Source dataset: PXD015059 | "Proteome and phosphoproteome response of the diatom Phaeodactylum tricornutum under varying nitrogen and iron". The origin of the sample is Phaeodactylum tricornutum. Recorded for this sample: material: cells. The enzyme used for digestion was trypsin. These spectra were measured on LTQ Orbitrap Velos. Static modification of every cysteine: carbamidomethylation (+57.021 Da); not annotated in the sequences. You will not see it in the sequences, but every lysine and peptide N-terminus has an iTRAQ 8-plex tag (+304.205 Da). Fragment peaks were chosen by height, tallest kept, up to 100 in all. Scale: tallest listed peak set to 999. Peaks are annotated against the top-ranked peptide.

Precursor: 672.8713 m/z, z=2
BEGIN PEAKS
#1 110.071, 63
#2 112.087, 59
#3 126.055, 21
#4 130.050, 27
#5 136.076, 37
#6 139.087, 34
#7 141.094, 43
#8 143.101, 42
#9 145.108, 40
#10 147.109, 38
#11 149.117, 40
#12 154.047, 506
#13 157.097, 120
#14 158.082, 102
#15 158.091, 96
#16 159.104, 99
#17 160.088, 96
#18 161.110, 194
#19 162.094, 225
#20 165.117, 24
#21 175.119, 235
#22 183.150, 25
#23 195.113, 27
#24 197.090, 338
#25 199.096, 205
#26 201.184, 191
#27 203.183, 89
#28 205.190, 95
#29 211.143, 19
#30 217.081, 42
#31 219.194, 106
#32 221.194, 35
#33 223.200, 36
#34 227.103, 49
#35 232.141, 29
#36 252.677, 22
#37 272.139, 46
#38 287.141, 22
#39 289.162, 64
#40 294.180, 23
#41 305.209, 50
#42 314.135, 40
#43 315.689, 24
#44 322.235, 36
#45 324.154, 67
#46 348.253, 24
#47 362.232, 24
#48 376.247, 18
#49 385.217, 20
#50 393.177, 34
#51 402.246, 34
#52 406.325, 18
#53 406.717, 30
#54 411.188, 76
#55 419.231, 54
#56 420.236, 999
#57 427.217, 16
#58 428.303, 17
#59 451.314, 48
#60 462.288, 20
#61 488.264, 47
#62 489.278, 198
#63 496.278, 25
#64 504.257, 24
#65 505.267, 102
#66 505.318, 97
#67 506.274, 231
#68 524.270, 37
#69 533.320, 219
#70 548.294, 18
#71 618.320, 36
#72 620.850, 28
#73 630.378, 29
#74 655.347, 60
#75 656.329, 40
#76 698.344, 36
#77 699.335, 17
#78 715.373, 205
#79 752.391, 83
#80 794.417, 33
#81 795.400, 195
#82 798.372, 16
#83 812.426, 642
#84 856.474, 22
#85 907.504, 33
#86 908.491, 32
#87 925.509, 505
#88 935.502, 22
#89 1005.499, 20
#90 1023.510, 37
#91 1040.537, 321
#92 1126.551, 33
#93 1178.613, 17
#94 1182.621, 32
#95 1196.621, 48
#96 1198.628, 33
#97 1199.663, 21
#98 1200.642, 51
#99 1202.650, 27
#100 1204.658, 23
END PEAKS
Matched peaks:
* 175.119 = y1 +R
* 232.141 = y2 +G
* 289.162 = y3 +G
* 402.246 = y4 +I
* 489.278 = y5 +S
* 618.320 = y6 +Q(+0.98)
* 715.373 = y7 +P
* 812.426 = y8 +P
* 406.717 = y8++
* 925.509 = y9 +L
* 420.236 = b1 +D
* 533.320 = b2 +L
* 630.378 = b3 +P
* 856.474 = b5 +PQ(+0.98)
* 158.091 = y1-NH3
* 272.139 = y3-NH3
* 385.217 = y4-NH3
* 698.344 = y7-NH3
* 794.417 = y8-H2O
* 795.400 = y8-NH3
* 907.504 = y9-H2O
* 908.491 = y9-NH3
* 183.150 = LP-CO internal
* 195.113 = PP internal
* 211.143 = LP internal
* 217.081 = Q(+0.98)S internal
* 227.103 = PQ(+0.98) internal
* 314.135 = PQ(+0.98)S internal
* 324.154 = PPQ(+0.98) internal
* 411.188 = PPQ(+0.98)S internal
* 427.217 = PQ(+0.98)SI internal
* 524.270 = PPQ(+0.98)SI internal
* 112.087 = immonium R-NH3
ID: DLPPQ(+0.98)SIGGR (99%)
PTMs: deamidation on Q5
Error: -5.3 ppm
Matched intensity: 47%
Bond coverage: 9 of 9
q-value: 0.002
Species: Phaeodactylum tricornutum